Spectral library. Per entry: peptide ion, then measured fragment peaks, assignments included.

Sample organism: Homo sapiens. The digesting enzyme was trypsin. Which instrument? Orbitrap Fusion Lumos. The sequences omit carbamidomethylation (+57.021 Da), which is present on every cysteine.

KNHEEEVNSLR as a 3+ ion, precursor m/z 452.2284
110.071	6	immonium H
129.102	4	?
158.092	3	y1-NH3
175.119	17	y1
183.113	4	internal-SL-H2O
201.123	3	internal-SL
241.082	4	internal-EE-H2O
246.614	5	b4-NH3 2+
252.109	8	internal-NH
255.127	5	b4 2+
259.092	3	internal-EE
267.109	3	internal-HE
288.203	8	y2
297.137	5	?
305.650	5	?
311.135	12	b5-NH3 2+
319.648	12	b5 2+
361.658	6	?
362.193	3	b3-H2O
363.177	6	b3-NH3
366.650	5	?
370.172	10	?
375.164	5	b6-H2O 2+
375.235	35	y3
375.656	14	b6-NH3 2+
380.204	9	b3
381.151	4	internal-NHE
384.169	26	b6 2+
402.187	5	?
409.146	3	?
410.700	4	?
411.193	6	?
419.706	9	?
433.703	7	b7 2+
434.876	3	?
435.208	3	?
440.549	6	?
440.881	6	?
446.225	4	prec-H2O 3+
446.555	8	prec-NH3 3+
471.267	4	y4-H2O
472.251	16	y4-NH3
489.278	100	y4
492.219	5	b4-NH3
500.246	14	?
509.247	5	b4
510.194	4	internal-NHEE
571.320	4	y5-NH3
588.346	34	y5
599.314	3	?
620.279	3	b5-H2O
621.266	6	b5-NH3
638.289	7	b5
639.237	4	?
699.378	5	y6-H2O
700.369	4	y6-NH3
717.389	17	y6
732.295	4	?
749.322	4	b6-H2O
750.306	16	b6-NH3
767.332	23	b6
846.431	7	y7
866.400	4	b7
975.475	3	y8
Conf.: 99%